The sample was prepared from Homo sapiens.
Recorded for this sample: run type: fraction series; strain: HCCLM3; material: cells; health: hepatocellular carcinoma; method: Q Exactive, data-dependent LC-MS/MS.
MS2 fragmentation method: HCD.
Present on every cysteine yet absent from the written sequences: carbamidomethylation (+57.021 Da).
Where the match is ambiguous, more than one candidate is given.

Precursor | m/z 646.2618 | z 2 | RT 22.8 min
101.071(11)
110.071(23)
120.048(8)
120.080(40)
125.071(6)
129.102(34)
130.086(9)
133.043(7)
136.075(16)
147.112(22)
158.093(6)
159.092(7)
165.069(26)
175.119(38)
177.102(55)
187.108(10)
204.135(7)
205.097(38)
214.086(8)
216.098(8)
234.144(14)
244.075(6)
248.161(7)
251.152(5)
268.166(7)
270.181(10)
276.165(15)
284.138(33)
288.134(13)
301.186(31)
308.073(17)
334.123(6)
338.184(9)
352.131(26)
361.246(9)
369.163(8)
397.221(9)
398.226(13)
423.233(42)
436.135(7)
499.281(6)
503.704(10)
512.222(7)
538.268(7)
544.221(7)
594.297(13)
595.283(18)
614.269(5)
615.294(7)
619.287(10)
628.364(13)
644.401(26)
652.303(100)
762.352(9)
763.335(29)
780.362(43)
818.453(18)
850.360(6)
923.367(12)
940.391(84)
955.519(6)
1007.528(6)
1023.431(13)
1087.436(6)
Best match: GFM(+15.99)CQGGDFTR
Confidence: 0.99
Mods: oxidation on M3 | Precursor error: -2.4 ppm | Share of listed intensity explained: 57% | Bonds covered: 8 of 10 | Precursor neutral mass: 1290.509 Da
Matched peaks:
101.07  Imm-Q
120.08  Imm-F
133.04  Imm-C(cam)
158.09  y1-NH3
175.12  y1
177.10  a2
205.10  b2
276.17  y2
288.13  b3-CH4SO
308.07  int(M(+15.99)C)
334.12  b3-H2O
352.13  b3
423.23  y3
512.22  y9-CH4SO++
544.22  y9++
595.28  y5
652.30  y6
762.35  y7-H2O
763.34  y7-NH3
780.36  y7
923.37  y8-NH3
940.39  y8
1023.43  y9-CH4SO
1087.44  y9